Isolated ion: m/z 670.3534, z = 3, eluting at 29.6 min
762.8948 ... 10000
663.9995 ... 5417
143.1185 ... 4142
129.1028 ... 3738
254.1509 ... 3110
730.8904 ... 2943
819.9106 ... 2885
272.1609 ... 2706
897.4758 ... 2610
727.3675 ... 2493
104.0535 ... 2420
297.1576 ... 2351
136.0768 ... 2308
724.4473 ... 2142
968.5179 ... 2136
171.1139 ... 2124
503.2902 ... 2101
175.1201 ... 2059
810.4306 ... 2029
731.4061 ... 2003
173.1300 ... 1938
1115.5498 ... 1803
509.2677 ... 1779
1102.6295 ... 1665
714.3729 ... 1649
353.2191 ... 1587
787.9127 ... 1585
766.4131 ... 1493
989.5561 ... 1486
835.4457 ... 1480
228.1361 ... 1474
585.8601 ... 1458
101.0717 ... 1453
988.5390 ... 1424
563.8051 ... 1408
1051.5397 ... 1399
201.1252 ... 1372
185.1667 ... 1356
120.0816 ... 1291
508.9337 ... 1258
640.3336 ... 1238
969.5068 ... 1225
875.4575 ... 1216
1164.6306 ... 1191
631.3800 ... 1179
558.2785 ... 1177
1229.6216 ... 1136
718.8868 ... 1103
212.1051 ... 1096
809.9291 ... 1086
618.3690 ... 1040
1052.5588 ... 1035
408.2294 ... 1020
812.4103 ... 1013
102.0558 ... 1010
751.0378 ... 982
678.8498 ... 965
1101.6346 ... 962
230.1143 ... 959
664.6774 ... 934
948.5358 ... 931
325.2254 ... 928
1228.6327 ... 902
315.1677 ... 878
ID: GITVNPAQLM[+15.9949]AGISHAAWR (prob. 99%)
PTMs: oxidation on M10
Explained intensity: 50%
Backbone bonds with an ion: 13 of 18
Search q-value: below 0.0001
From protein: Glucose-6-phosphate isomerase (pgi, A0A8S0XBH7)
Residues: 250-268
Taxon: Acididesulfobacillus acetoxydans
Precursor neutral mass: 2008.038 Da
Residues the ladder does not order: G1-I2, G12-I13, H15-W18
Explained peaks: y1 175.1201 | y5 640.3336 | y6 727.3675 | y8 897.4758 | y9 968.5179 | y10 1115.5498 | y10^2 558.2785 | y11 1228.6327 | y12^2 678.8498 | y13^2 714.3729 | y14^2 762.8948 | y15^2 819.9106 | b2 171.1139 | b3 272.1609 | y11-CH4SO 1164.6306 | y15-CH4SO^2 787.9127 | b3-H2O 254.1509 | b4-H2O 353.2191 | a2 143.1185 | p-NH3^3 664.6774 | int(TV-CO) 173.1300 | int(TV) 201.1252 | int(NP) 212.1051 | int(PAQ) 297.1576 | int(TVN) 315.1677 | imm. Q 101.0717 | imm. M 104.0535

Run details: The material is from Acididesulfobacillus acetoxydans. Experimental condition: strain: DSM 29876; material: cells; medium: anoxic basal medium with glycerol and yeast extract; time: mid-exponential phase; treatment: nitrate as electron acceptor (20 mM nitrate). The proteins underwent trypsin digestion. Peptides were fragmented with HCD and the spectra were recorded on Orbitrap Exploris 480.